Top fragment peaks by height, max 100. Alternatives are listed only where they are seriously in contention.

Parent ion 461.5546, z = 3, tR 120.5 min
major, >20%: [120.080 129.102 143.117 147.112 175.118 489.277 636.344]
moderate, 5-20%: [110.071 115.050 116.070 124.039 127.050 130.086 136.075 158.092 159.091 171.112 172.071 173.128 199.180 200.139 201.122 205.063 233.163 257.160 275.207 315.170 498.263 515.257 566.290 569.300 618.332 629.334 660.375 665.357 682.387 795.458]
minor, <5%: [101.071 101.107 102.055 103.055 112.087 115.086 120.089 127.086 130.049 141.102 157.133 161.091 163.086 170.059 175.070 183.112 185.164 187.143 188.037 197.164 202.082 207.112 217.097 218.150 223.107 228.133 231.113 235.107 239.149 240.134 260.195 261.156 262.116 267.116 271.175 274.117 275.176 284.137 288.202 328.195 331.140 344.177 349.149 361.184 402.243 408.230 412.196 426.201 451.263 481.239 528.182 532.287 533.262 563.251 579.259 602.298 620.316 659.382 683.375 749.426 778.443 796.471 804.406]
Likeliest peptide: LGM(ox)FNIQHC(triox)KK (leaning, 65%); or something unlisted (doubtful, 35%)
Observed mass: 1381.642 Da
Fragment matches: 101.071 -> immonium Q | 101.107 -> immonium K | 110.071 -> immonium H | 120.080 -> immonium F | 129.102 -> y1-H2O | 130.086 -> y1-NH3 | 143.117 -> a2 | 147.112 -> y1 | 171.112 -> b2 | 275.207 -> y2 | 426.201 -> y3 | 515.257 -> b5-CH4SO | 533.262 -> y8 2+ | 579.259 -> b5 | 804.406 -> y6

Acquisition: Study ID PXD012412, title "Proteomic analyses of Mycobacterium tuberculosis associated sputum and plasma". Species in the dataset: Mycobacterium tuberculosis and Homo sapiens. Proteins digested by filter-aided sample preparation (FASP) with trypsin; shotgun LC-MS/MS on an Ultimate 3000 nano-LC coupled to a Q Exactive mass spectrometer, data-dependent acquisition. Sample details: extract: FASP tryptic digest. The proteins underwent trypsin digestion. How were the spectra acquired? On Q Exactive, using HCD.